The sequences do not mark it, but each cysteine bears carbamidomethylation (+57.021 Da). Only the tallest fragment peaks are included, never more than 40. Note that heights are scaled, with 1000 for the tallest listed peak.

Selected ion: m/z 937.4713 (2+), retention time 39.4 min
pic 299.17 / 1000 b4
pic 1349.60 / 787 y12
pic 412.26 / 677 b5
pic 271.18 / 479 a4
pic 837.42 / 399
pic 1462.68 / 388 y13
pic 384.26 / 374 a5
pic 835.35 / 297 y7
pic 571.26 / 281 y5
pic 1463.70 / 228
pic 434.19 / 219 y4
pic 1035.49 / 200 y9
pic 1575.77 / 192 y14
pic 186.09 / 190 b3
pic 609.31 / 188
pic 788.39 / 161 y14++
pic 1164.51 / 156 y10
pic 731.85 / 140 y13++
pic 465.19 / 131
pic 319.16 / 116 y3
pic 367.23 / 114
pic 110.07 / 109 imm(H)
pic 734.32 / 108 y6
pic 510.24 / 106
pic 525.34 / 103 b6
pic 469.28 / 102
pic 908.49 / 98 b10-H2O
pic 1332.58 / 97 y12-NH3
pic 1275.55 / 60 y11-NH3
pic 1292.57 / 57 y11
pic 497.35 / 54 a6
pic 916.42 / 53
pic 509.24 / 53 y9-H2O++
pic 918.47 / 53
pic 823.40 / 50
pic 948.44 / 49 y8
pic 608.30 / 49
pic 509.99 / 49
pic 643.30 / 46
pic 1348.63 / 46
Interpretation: GGAIIIGQESITYHN[+0.9840]GDK
Posterior probability: 99%
Other possibilities: none in contention
PTMs: deamidation on N15 | Formula: C81H128N22O29 | Intensity explained: 80% | From protein: DNA damage-binding protein 1 (DDB1, Q16531) | Location: 227-244 | Organism: Homo sapiens | Observed mass: 1872.928 Da

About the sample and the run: The biological source of the sample is Homo sapiens. Precursor fragmentation: HCD.